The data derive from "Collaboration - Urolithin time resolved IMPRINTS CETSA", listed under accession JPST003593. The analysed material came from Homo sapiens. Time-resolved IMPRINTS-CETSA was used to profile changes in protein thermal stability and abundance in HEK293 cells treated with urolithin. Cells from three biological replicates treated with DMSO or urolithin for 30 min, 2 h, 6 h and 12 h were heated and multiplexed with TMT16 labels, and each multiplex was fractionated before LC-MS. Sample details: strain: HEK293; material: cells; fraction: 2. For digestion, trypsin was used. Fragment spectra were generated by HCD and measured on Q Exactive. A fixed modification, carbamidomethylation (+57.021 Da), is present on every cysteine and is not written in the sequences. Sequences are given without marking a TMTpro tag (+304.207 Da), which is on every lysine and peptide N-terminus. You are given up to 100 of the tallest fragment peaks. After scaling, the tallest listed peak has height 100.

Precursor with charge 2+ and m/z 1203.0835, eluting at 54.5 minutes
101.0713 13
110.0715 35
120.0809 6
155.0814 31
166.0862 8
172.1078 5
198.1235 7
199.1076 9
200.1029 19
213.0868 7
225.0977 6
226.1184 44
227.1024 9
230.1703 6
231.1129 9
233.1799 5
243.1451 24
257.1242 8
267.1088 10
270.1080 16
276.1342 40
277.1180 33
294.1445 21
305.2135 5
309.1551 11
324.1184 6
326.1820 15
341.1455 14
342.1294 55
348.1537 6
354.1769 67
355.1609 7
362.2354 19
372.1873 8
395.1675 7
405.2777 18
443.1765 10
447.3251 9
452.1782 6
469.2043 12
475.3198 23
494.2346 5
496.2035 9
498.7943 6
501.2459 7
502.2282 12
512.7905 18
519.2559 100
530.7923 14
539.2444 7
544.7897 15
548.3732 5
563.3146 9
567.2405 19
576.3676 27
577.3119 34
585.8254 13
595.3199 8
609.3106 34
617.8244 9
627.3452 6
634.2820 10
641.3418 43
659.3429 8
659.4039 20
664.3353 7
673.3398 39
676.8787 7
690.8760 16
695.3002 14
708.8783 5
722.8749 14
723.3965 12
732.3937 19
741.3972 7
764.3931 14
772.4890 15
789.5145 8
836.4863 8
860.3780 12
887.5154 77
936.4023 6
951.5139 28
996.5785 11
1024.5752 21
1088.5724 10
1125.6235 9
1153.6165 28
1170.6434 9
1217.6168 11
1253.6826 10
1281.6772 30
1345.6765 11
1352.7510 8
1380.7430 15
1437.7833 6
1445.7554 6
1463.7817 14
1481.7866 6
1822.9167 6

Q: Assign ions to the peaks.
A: y1 +F 166.0862, y2 +Q 294.1445, y5 +PGA 519.2559, y6 +D 634.2820, y8 +PE 860.3780, b1 +G 362.2354, b2 +L 475.3198, b3 +T 576.3676, b4 +M(ox) 723.3965, b5 +L 836.4863, b6 +D 951.5139, b7 +H 1088.5724, b8 +E 1217.6168, b9 +Q 1345.6765, b9^2 673.3398, b10^2 +V 722.8749, y2-H2O 276.1342, y2-NH3 277.1180, y3-NH3 348.1537, y5-NH3 502.2282, b4-CH4SO 659.4039, b5-CH4SO 772.4890, b6-CH4SO 887.5154, b7-CH4SO 1024.5752, b8-CH4SO 1153.6165, b9-CH4SO 1281.6772, b9-H2O^2 664.3353, b10-CH4SO 1380.7430, b11-CH4SO 1481.7866, b11-H2O^2 764.3931, b14-CH4SO 1822.9167, a2 447.3251, a3 548.3732, PGA internal 226.1184, GAQ internal 257.1242, DPG internal 270.1080, PED-H2O internal 324.1184, DPGA internal 341.1455, PED internal 342.1294, PGAQ internal 354.1769, HEQ internal 395.1675, TPED internal 443.1765, HEQV internal 494.2346, PEDPG internal 496.2035, PEDPGA internal 567.2405, Q immonium 101.0713, H immonium 110.0715, F immonium 120.0809, intact tag 305.2135

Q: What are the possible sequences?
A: GLTM(ox)LDHEQVTPEDPGAQF (prob. 0.99)

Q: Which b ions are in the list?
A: b1, b2, b3, b4, b5, b6, b7, b8, b9 and b10.

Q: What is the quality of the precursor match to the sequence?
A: Error in ppm: -0.7 (calculated m/z 1203.0843).

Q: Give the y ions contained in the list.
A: y1, y2, y5, y6 and y8.